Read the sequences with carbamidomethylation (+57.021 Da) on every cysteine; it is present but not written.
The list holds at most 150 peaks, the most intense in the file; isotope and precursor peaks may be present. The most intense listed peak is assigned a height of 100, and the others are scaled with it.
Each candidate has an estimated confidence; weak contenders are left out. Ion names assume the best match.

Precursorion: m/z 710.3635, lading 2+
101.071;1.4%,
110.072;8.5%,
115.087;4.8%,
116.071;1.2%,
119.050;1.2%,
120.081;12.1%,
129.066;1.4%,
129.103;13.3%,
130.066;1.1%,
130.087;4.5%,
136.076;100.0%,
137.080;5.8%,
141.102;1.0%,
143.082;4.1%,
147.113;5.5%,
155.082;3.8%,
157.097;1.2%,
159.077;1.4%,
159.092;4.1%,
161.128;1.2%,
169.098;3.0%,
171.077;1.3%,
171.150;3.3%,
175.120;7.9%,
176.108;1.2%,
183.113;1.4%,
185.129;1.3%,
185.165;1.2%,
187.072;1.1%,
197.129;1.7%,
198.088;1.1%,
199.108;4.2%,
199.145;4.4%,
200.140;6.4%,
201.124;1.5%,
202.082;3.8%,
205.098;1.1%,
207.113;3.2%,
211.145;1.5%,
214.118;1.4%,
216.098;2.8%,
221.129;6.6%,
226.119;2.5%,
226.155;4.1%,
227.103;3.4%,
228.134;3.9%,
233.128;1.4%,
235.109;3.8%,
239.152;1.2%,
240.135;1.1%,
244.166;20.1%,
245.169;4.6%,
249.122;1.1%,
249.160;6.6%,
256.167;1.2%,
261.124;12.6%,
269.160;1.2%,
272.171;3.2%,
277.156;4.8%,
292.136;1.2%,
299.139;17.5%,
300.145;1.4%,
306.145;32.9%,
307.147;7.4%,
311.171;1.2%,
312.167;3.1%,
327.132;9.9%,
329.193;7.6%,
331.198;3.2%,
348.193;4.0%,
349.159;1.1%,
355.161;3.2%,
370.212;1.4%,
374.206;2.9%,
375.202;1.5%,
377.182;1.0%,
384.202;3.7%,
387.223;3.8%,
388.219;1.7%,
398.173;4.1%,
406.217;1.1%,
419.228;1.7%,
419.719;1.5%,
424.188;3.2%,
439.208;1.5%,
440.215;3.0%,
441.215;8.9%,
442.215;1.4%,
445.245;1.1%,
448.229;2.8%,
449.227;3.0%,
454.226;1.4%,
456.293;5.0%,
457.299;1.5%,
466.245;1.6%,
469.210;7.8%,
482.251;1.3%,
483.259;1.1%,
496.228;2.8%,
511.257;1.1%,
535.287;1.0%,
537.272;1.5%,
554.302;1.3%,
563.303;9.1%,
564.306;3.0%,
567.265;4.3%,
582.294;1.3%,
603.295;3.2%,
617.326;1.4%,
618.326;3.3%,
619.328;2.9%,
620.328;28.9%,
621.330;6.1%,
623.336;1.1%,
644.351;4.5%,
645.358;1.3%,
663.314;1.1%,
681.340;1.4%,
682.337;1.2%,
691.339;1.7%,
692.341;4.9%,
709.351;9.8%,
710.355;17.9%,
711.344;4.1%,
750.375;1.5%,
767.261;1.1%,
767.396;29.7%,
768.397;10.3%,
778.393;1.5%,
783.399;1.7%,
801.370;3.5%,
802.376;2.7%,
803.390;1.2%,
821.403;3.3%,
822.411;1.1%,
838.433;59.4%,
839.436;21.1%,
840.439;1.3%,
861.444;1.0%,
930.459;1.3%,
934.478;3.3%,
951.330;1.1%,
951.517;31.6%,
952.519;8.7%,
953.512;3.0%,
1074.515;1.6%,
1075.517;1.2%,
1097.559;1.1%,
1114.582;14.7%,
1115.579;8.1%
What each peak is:
175.120	y1 +R
272.171	y2 +P
329.193	y3 +G
563.303	y5 +PH
620.328	y6 +G
767.396	y7 +F
384.202	y7²⁺
838.433	y8 +A
419.719	y8²⁺
951.517	y9 +I
1114.582	y10 +Y
143.082	b2 +AA
306.145	b3 +Y
469.210	b4 +Y
582.294	b5 +I
312.167	y3-NH3
449.227	y4-NH3
603.295	y6-NH3
750.375	y7-NH3
821.403	y8-NH3
1097.559	y10-NH3
115.087	a2
441.215	a4
554.302	a5
155.082	internal GP
185.129	internal IA
205.098	internal FG
207.113	internal AY-CO
235.109	internal AY
249.160	internal YI-CO
277.156	internal YI
299.139	internal YY-CO
327.132	internal YY
348.193	internal YIA
398.173	internal AYY
439.208	internal FGPH
511.257	internal AYYI
110.072	immonium H
120.081	immonium F
136.076	immonium Y
137.080	immonium Y 13C
300.145	internal YY-CO 13C
307.147	b3 13C
442.215	a4 13C
564.306	y5 13C
621.330	y6 13C
768.397	y7 13C
822.411	y8-NH3 13C
839.436	y8 13C
840.439	y8 13C2
952.519	y9 13C
1115.579	y10 13C
Top candidate: AAYYIAFGPHGPR, 0.99
Mods: none
Molecular formula: C68H94N18O16
Error: +2.1 ppm
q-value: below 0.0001
Taxon: Neurospora crassa
Neutral mass: 1418.712 Da
Residues whose order the peaks leave open: P9-H10

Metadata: Organism(s): Neurospora crassa. Conditions of this sample: strain: FGSC 2489; genotype: wild type; medium: Vogel's salts, pre-grown on 2% sucrose; treatment: D-galacturonic acid + L-rhamnose; dose: 1 mM each; time: 2 minute. Proteolysis was carried out with trypsin. Instrument | Q Exactive.